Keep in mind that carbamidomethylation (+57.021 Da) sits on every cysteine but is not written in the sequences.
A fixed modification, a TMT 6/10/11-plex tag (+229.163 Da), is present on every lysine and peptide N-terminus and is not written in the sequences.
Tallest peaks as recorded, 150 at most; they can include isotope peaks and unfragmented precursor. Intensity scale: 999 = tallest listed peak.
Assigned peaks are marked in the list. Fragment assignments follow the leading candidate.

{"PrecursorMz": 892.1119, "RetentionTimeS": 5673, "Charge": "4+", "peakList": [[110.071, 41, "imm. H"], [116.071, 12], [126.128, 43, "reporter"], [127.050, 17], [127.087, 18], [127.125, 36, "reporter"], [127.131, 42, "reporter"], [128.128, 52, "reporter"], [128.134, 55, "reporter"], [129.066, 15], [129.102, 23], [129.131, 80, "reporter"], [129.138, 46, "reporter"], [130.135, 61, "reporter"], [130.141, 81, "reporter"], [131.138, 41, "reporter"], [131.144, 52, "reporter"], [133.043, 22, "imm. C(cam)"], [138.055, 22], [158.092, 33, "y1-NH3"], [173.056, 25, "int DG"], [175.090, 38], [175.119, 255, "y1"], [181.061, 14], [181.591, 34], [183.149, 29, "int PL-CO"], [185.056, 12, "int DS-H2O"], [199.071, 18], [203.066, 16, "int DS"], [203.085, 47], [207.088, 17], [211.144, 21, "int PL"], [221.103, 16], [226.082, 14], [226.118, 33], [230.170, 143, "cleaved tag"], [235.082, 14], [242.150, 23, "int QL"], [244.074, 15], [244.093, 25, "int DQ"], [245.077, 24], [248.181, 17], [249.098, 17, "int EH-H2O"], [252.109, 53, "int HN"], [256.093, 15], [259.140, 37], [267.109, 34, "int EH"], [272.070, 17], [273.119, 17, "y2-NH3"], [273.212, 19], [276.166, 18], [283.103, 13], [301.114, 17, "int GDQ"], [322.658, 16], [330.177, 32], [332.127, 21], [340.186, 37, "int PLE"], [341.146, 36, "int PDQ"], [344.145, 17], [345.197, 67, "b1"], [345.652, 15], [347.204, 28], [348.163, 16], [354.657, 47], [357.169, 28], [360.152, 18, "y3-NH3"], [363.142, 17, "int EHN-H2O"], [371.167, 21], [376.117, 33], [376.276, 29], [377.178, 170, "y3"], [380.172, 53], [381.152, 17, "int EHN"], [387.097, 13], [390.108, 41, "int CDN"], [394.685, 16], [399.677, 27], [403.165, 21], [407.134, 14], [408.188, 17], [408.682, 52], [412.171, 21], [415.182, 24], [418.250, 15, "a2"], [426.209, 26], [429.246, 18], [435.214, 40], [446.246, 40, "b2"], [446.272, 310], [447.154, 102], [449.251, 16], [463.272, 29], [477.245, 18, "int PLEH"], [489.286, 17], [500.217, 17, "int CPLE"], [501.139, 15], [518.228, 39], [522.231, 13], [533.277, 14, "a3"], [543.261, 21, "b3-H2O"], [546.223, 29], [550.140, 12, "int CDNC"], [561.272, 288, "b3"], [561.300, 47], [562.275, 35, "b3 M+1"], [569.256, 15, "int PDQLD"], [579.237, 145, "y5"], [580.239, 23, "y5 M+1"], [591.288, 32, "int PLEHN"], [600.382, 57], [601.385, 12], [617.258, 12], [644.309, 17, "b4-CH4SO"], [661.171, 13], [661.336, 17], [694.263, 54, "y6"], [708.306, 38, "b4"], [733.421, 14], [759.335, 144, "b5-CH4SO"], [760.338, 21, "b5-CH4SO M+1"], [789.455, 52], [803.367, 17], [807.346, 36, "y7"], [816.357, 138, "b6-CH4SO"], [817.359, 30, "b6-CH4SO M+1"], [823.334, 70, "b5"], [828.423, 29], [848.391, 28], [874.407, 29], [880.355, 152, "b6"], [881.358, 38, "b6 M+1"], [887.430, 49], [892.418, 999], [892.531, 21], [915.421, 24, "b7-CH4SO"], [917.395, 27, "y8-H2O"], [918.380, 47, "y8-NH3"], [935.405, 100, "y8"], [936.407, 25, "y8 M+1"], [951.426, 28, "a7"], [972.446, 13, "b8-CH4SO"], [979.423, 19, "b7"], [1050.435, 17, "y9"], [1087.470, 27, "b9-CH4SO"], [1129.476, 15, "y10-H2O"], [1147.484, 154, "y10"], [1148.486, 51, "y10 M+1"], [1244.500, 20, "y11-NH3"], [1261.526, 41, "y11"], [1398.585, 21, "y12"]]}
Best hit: DTDM(+15.99)DGVGDQCDNCPLEHNPDQLDSDSDR
Confidence: 0.99
Runners-up: none close
PTMs: oxidation on M4; Elemental formula: C135[13C]4H214N41[15N]O62S3; Calculated monoisotopic mass: 3564.4150 Da; Mass error: +1.0 ppm; Cleavages seen: 17 of 28; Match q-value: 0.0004; Neutral mass: 3564.418 Da; Order taken from the database: G8-E17, S25-D26, S27-D28

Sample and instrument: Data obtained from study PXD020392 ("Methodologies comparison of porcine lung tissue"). Biological source: Sus scrofa domesticus. Recorded for this sample: material: lung tissue; tmt mix: control and hydrogen sulfide inhalation lung samples; fraction: fraction 4. Protease used: trypsin. The peptide ions were fragmented by HCD; the mass spectrometer was Orbitrap Fusion Lumos.